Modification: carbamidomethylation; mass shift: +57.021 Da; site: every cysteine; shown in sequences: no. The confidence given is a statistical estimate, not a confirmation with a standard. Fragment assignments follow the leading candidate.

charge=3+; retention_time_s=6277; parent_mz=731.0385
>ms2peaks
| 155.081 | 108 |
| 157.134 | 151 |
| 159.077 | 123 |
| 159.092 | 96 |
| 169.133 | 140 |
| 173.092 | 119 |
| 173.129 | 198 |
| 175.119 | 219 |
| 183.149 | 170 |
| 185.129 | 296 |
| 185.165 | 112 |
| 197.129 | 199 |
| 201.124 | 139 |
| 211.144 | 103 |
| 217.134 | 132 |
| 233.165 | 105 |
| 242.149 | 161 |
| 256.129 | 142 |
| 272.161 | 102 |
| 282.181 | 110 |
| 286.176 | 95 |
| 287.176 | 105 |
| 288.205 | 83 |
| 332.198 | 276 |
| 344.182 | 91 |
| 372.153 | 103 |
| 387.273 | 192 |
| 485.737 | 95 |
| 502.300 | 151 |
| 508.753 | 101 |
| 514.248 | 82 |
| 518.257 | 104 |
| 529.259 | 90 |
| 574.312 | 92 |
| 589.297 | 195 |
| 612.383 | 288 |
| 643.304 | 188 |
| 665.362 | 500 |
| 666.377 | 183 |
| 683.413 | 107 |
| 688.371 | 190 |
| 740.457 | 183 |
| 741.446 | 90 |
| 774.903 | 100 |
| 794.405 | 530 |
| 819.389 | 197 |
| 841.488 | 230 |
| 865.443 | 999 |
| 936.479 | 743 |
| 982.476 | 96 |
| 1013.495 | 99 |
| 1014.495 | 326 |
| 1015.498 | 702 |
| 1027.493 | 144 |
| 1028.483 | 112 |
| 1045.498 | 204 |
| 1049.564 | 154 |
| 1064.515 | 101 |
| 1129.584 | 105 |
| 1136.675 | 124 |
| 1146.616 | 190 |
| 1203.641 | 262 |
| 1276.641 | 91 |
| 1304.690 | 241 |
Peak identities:
mz,ion
175.12,y1 +R
288.21,y2 +L
387.27,y3 +V
502.30,y4 +D
665.36,y5 +Y
794.41,y6 +E
865.44,y7 +A
936.48,y8 +A
1049.56,y9 +L
1146.62,y10 +P
1203.64,y11 +G
1304.69,y12 +T
774.90,y14 2+ +PF
159.08,b2 +SA
272.16,b3 +L
529.26,b5 +QE
643.30,b6 +N
1045.50,b10
1129.58,y10-NH3
1027.49,b10-H2O
155.08,internal GP
157.13,internal AL-CO
183.15,internal PL-CO
185.13,internal AL
211.14,internal PL
242.15,internal LQ
256.13,internal TGP
282.18,internal PLA
372.15,internal QEN
Interpretation: SALQENPFTGPLAAEYDVLR (low); else SALQENPFTGPIAAEYDVLR (low)

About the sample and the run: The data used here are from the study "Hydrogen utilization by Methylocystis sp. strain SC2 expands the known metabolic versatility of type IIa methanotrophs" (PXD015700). The specimen is from Methylocystis hydrogenophila. Recorded for this sample: strain: SC2; material: cells. Digested with trypsin. The instrument used was Q Exactive.